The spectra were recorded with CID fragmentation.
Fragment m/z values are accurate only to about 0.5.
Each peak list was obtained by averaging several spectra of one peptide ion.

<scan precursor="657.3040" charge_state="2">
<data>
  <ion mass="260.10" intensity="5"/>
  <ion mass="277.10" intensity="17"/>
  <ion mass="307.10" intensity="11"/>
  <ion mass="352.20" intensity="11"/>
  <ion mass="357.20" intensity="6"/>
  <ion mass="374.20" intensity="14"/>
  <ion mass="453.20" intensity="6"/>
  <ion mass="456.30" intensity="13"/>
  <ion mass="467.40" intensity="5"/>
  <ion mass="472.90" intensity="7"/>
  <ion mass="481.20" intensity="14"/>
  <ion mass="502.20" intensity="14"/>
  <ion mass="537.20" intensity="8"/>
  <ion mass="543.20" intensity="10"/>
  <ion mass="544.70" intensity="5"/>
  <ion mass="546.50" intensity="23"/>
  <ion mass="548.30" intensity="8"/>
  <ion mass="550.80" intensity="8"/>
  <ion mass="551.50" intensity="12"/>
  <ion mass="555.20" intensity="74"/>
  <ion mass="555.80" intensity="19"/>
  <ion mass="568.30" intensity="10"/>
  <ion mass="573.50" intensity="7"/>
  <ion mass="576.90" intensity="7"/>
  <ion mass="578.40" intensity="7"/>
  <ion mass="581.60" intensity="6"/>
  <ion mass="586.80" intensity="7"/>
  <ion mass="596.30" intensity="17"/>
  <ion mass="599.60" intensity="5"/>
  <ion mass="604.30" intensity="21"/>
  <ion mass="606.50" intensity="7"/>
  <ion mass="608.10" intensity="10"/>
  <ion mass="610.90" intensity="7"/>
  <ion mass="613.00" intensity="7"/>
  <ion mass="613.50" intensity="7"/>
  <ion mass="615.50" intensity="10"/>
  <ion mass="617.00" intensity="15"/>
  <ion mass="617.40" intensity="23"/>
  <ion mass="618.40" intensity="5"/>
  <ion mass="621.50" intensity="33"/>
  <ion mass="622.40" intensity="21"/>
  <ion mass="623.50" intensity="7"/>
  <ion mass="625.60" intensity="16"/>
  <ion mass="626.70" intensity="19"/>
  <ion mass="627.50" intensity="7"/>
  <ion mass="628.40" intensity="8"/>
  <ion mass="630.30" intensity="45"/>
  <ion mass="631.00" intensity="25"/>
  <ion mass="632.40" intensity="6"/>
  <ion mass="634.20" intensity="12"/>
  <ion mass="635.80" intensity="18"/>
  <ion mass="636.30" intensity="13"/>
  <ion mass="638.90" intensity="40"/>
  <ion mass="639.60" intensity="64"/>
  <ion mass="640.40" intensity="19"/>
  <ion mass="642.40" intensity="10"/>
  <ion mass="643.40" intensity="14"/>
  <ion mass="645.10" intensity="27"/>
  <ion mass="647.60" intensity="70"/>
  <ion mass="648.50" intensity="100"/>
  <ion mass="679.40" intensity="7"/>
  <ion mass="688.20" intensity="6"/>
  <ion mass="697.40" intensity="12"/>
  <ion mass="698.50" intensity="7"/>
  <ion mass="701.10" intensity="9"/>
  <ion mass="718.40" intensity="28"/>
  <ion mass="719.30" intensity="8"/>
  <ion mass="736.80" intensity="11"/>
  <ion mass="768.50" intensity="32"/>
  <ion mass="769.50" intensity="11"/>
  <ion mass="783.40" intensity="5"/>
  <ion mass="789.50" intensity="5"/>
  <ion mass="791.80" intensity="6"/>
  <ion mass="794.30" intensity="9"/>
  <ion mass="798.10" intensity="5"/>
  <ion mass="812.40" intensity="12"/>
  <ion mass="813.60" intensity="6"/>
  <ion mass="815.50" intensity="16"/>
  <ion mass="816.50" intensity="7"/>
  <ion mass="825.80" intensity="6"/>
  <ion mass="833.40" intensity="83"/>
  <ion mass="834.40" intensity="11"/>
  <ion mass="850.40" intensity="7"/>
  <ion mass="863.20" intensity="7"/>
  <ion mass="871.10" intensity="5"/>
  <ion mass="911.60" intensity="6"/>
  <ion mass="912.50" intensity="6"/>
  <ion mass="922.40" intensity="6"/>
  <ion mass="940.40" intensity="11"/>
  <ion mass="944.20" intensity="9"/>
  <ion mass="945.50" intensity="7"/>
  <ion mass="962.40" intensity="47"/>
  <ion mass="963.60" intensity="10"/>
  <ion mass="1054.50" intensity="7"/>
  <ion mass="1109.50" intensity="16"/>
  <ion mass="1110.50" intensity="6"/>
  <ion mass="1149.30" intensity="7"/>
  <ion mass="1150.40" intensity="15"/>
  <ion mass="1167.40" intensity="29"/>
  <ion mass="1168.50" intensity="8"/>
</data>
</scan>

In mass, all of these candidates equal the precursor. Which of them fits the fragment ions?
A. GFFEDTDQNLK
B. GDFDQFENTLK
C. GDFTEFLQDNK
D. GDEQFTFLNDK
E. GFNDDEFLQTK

Which one? A, GFFEDTDQNLK. Matched b and y ions per candidate: 18 for A, 5 for B, 4 for C, 5 for D and 6 for E.

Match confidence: 0.99
Identified fragments: 260.10: y2, 352.20: b3, 357.20: y3-NH3, 374.20: y3, 453.20: a4, 481.20: b4, 502.20: y4, 555.20: y9++, 596.30: b5, 617.40: y5, 618.40: y5 isotope, 648.50: precursor-H2O++, 679.40: b6-H2O, 697.40: b6, 698.50: b6 isotope, 718.40: y6, 719.30: y6 isotope, 794.30: b7-H2O, 812.40: b7, 813.60: b7 isotope, 833.40: y7, 834.40: y7 isotope, 922.40: b8-H2O, 940.40: b8, 945.50: y8-NH3, 962.40: y8, 963.60: y8 isotope, 1054.50: b9, 1109.50: y9, 1110.50: y9 isotope, 1150.40: b10-NH3, 1167.40: b10, 1168.50: b10 isotope